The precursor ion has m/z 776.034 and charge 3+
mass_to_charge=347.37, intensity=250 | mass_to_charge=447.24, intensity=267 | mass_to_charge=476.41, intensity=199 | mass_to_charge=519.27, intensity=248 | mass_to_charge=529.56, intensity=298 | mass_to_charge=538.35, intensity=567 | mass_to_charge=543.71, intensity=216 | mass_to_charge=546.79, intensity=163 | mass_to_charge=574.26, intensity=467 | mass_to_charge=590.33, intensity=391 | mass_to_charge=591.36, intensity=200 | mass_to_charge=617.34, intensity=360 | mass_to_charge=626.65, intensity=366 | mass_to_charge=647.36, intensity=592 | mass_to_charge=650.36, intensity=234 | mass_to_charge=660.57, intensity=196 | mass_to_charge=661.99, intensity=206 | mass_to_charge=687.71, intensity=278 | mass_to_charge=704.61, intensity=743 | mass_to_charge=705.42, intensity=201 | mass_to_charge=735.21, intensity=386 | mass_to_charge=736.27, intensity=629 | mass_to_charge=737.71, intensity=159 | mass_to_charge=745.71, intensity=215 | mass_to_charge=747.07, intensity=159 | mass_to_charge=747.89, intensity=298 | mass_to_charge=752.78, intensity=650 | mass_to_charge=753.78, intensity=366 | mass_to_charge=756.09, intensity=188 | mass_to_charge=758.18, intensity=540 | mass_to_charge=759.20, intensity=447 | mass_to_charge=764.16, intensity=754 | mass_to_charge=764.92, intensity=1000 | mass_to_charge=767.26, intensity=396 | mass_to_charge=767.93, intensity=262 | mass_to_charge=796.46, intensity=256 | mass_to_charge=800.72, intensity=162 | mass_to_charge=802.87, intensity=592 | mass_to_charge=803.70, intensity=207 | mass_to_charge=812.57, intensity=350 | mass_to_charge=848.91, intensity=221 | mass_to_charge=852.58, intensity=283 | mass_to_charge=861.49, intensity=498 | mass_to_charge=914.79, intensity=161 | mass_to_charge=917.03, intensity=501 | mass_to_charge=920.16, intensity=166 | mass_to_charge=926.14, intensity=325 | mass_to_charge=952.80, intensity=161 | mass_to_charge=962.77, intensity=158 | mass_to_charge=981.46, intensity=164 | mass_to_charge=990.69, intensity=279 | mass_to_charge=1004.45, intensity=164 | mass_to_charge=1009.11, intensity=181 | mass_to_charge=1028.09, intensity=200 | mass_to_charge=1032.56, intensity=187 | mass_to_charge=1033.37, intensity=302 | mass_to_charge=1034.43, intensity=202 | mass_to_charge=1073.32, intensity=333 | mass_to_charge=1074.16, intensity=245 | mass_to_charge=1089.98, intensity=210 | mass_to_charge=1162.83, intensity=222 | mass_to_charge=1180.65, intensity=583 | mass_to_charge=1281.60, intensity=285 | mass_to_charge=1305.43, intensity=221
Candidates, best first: {"QYLAELDGNAAM(ox)DTLNADGSIK": "99%"}
Modifications: oxidation on M12
Elemental formula: C97H156N26O38S
Labelled peaks: 347.37 = y_3; 476.41 = b_4; 519.27 = y_5; 574.26 = b_11^2; 590.33 = y_6; 591.36 = y_6 isotope; 626.65 = y_12^2; 647.36 = b_12^2; 661.99 = y_13^2; 704.61 = y_7 or b_13^2; 802.87 = b_15-18^2; 852.58 = y_17-18^2; 861.49 = y_17^2; 926.14 = y_18^2; 981.46 = b_19-18^2; 990.69 = b_19^2; 1004.45 = b_9; 1033.37 = y_10; 1034.43 = y_10 isotope; 1180.65 = y_11

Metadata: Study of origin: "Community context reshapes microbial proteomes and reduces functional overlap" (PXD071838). The protease used was trypsin. Fragment ions were generated by CID. Low-resolution MS/MS; allow 0.5 m/z on fragment masses.